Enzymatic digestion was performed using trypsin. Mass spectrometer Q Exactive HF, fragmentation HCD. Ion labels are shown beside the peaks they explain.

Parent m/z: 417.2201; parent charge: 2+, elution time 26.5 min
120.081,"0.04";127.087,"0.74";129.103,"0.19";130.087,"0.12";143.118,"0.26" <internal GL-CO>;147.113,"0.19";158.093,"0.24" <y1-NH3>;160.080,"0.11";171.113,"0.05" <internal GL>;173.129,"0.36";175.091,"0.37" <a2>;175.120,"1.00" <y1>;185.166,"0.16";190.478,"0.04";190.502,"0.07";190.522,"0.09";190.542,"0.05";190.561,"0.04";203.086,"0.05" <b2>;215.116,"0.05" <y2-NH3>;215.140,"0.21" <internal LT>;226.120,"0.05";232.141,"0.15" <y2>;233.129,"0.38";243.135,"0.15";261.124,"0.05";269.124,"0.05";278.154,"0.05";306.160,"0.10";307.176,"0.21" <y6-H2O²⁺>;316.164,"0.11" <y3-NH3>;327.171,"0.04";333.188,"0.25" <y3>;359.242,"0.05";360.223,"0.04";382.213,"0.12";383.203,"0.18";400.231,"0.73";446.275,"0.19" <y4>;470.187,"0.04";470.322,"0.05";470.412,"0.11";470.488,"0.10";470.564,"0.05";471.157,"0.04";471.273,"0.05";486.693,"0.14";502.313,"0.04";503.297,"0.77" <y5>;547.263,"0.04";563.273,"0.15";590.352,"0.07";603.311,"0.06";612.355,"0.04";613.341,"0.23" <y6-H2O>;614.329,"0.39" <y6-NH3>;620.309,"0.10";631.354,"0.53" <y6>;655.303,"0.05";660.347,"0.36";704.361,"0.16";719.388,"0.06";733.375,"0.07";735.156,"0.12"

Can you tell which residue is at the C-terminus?
That is arginine (R).

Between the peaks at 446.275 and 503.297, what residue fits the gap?
Subtraction gives 57.022, which matches the residue mass of glycine (G) (57.021).

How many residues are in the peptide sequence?
The peptide is 8 residues long.

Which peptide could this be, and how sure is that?
AMQGLTGR (prob. 99%)

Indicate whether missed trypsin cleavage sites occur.
Missed cleavages: none.